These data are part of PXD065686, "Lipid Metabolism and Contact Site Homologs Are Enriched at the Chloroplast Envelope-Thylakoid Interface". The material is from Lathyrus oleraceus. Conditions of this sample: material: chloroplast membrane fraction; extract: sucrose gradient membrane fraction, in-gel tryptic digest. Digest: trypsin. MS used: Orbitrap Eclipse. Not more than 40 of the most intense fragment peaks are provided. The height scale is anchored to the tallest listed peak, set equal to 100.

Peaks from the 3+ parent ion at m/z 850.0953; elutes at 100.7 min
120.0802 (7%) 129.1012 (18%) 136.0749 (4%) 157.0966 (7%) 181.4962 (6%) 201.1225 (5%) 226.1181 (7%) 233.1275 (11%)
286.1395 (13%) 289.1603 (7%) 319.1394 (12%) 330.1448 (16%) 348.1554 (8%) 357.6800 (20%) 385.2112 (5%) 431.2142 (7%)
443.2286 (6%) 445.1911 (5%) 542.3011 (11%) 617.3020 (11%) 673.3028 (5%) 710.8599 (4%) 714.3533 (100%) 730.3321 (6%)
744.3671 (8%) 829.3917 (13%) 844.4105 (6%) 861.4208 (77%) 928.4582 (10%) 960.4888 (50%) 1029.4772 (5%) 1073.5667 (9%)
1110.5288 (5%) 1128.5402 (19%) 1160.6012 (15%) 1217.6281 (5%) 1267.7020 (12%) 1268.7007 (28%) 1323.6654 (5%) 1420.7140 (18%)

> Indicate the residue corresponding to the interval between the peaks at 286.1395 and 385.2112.
Gap: 99.0717 | Match: valine (V) | Residue mass: 99.0684

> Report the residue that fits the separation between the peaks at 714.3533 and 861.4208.
Difference 147.0675, in line with phenylalanine (F) (residue mass 147.0684).

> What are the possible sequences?
* GVEVTDEVVEAPYSIVFPQAENR	0.90

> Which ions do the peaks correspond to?
120.0802 [Imm-F], 129.1012 [a(2)+], 136.0749 [Imm-Y], 157.0966 [b(2)+], 201.1225 [internal-VT], 226.1181 [internal-PQ], 286.1395 [b(3)+], 289.1603 [y(2)+], 330.1448 [internal-PYS-H2O], 348.1554 [internal-PYS], 357.6800 [y(6)++], 385.2112 [b(4)+], 431.2142 [y(7)++], 445.1911 [internal-EVTD], 617.3020 [y(5)+], 710.8599 [y(12)++], 714.3533 [y(6)+], 730.3321 [b(7)+], 829.3917 [b(8)+], 844.4105 [p-NH3+++], 861.4208 [y(7)+], 928.4582 [b(9)+], 960.4888 [y(8)+], 1073.5667 [y(9)+], 1110.5288 [b(11)-H2O+], 1128.5402 [b(11)+], 1160.6012 [y(10)+], 1323.6654 [y(11)+], 1420.7140 [y(12)+]

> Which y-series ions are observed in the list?
y2, y5, y6, y7, y8, y9, y10, y11 and y12.

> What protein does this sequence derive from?
Ornithine carbamoyltransferase, chloroplastic (ARGF, Q43814, Pisum sativum), residues 339 to 361.

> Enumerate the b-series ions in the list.
b2, b3, b4, b7, b8, b9 and b11.

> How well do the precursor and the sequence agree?
The mass error is +5.8 ppm, as the calculated m/z is 850.0904.